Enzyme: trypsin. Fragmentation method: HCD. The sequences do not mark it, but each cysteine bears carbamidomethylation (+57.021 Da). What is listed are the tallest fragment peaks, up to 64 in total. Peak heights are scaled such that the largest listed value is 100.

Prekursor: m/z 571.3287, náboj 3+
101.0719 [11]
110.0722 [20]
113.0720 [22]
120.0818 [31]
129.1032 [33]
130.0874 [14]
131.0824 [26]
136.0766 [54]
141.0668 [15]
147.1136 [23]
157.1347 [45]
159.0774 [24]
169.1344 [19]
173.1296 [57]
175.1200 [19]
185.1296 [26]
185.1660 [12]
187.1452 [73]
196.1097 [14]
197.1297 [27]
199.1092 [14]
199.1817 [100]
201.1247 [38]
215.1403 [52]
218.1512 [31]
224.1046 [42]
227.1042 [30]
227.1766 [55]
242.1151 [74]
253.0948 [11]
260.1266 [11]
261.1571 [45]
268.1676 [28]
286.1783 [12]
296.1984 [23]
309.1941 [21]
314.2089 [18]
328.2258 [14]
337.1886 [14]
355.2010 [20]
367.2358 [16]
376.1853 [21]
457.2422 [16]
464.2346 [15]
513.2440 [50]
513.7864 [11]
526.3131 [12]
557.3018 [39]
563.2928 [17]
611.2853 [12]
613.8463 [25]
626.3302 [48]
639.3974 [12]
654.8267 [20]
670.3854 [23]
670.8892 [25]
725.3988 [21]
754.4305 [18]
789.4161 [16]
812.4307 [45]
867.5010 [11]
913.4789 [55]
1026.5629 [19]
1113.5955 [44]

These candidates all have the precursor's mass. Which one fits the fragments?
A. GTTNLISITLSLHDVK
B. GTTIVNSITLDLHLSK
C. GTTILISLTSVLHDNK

The peptide is GTTILISLTSVLHDNK (C).

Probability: 99%
Labelled peaks: 242.1151 -> b3-H2O, 913.4789 -> y8, 513.2440 -> y4, 626.3302 -> y5, 812.4307 -> y7, 261.1571 -> y2, 1113.5955 -> y10, 557.3018 -> y10++, 129.1032 -> y1-H2O, 131.0824 -> y2++, 670.8892 -> y12++ iso1, 613.8463 -> y11++, 159.0774 -> b2, 670.3854 -> y12++, 147.1136 -> y1, 296.1984 -> internal LIS-H2O, 376.1853 -> y3, 725.3988 -> y6, 110.0722 -> H immonium, 355.2010 -> b4-H2O, 1026.5629 -> y9, 314.2089 -> internal LIS, 457.2422 -> y8++, 141.0668 -> b2-H2O, 328.2258 -> internal TIL, 130.0874 -> y1-NH3, 513.7864 -> y9++, 260.1266 -> b3